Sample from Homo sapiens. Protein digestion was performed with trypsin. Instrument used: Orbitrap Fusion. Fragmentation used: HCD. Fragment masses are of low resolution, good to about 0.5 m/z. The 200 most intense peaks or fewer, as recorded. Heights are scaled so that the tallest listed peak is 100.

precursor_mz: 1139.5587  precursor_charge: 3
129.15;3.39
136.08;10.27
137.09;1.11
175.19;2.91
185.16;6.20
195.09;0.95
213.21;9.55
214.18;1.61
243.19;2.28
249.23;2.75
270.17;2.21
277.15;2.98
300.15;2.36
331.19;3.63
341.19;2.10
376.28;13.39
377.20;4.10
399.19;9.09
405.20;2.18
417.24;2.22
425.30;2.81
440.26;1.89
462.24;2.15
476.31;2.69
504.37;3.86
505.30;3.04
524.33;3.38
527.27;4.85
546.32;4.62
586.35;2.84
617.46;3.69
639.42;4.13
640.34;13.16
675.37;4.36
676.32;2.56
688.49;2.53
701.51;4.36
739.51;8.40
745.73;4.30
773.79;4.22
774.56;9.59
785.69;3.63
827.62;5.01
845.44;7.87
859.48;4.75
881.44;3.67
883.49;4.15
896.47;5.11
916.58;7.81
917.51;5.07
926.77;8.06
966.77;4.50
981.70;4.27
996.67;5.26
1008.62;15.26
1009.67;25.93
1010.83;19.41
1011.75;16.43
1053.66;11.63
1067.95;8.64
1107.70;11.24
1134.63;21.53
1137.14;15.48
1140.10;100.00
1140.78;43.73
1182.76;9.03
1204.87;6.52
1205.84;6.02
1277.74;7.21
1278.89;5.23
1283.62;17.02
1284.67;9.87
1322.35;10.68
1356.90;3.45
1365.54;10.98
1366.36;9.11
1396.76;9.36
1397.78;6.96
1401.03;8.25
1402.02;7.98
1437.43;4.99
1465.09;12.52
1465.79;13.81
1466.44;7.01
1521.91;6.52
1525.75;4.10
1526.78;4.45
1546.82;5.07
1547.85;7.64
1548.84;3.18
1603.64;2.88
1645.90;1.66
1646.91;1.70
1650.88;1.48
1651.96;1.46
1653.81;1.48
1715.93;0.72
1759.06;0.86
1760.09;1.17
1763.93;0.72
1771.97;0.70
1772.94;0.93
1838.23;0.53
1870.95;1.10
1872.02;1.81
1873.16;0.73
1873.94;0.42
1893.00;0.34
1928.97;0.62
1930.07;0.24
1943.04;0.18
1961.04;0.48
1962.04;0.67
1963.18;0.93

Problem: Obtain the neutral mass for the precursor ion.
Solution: Take the m/z, subtract 1.00728, multiply what remains by 3, and you get 3415.654 Da.

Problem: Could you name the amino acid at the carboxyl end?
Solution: R = arginine.

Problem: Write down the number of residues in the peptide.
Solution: 30 residues long.

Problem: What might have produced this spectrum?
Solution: [Gln->pyro-Glu]-QIPFGDVRLPPPADYNKEITEGDEVEVYSR - confident, 99%

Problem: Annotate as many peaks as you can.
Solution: immonium Y 136.08; y1 175.19; y3^2 213.21; y3 425.30; y4 524.33; y9^2 527.27; y14^2 827.62; y7 881.44; b8 896.47; a9 981.70; y8 996.67; b9 1009.67; b9 13C 1010.83; y9 1053.66; b19^2 1067.95; y19^2 1107.70; y10 or b21^2 1182.76; y21^2 1204.87; y11 1283.62; y11 13C 1284.67; y12 1396.76; y12 13C 1397.78; y25-18^2 1437.43; y13 1525.75; y13 13C 1526.78; y14 1653.81; b16 1763.93

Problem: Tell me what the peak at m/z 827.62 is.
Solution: m/z 827.62 is labelled y14^2, which refers to the last 14 residues (KEITEGDEVEVYSR), charge 2+.

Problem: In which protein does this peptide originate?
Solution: RNA-binding protein FXR2 (FXR2, P51116), residues 51 to 80.